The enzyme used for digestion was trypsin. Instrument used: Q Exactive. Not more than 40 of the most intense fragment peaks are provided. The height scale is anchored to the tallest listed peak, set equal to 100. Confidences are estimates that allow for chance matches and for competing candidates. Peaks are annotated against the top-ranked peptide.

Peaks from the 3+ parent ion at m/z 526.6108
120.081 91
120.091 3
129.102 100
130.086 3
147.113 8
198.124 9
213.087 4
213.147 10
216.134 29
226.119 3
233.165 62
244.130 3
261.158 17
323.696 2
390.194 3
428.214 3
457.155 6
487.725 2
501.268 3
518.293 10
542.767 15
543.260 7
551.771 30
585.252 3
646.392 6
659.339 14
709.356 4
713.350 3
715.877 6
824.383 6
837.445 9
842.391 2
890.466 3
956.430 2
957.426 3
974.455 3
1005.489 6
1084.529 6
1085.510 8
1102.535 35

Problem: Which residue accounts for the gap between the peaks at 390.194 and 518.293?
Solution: Gap 128.099: lysine (K), residue mass 128.095.

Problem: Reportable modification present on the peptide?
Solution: No, nothing to report.

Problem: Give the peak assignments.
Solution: y1 147.113, y3 390.194, y4 518.293, y5 646.392, y5++ 323.696, y7 890.466, y8 1005.489, y9 1102.535, y9++ 551.771, y12++ 715.877, b2 261.158, b11++ 659.339, y1-H2O 129.102, y1-NH3 130.086, y2-NH3 244.130, y4-NH3 501.268, y9-H2O 1084.529, y9-NH3 1085.510, y9-H2O++ 542.767, y9-NH3++ 543.260, a2 233.165, internal SK-H2O 198.124, internal PD 213.087, internal SK 216.134, internal SKPD 428.214, internal PDED 457.155, internal PDEDK 585.252, internal PDEDKK 713.350, immonium F 120.081

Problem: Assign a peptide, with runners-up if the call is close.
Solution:
* FISKPDEDKKENK, probability 99%

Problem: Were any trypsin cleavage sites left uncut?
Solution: The chain stayed uncut after K9 and K10, which makes 2.

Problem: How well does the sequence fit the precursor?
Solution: m/z calculated: 526.6105. Resulting error: +0.6 ppm.

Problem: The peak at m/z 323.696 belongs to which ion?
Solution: m/z 323.696 is assigned as y5++, that is, the last 5 residues (KKENK), charge 2+.